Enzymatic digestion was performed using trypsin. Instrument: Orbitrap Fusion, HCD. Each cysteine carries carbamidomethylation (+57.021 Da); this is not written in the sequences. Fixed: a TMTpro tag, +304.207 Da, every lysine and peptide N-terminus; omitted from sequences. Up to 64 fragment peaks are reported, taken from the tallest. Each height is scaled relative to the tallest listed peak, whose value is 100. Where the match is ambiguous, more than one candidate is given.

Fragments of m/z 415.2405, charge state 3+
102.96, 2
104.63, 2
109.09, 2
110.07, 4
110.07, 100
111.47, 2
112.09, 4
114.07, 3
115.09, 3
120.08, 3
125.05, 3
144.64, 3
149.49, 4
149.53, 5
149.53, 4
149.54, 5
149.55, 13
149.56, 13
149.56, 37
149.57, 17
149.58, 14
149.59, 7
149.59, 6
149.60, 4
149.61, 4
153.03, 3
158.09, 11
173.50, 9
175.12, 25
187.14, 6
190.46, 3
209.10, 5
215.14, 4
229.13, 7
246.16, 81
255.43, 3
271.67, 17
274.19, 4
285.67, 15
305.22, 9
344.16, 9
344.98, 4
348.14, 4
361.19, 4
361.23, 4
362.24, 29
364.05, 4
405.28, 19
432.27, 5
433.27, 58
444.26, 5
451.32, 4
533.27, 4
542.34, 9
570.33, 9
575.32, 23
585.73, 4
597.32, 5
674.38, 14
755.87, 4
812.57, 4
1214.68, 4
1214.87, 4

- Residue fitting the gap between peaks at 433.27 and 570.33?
  Spacing 137.06 -> histidine (H), residue mass 137.06.

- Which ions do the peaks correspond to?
  110.07 imm. H, 246.16 y2, 433.27 b2, 362.24 b1, 175.12 y1, 575.32 y5, 405.28 a2, 285.67 b3++, 674.38 y6, 158.09 y1-NH3, 542.34 a3, 305.22 cleaved tag, 570.33 b3, 344.16 y3-NH3, 229.13 y2-NH3, 187.14 internal-TI-CO, 209.10 internal-AH, 361.19 y3, 112.09 imm. R-NH3, 215.14 internal-TI

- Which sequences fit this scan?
  GAHVTIN[Deamidated]AR
Reliability: near certain

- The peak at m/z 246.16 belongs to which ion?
  m/z 246.16 corresponds to y2, i.e. the last 2 residues (AR), charge 1+.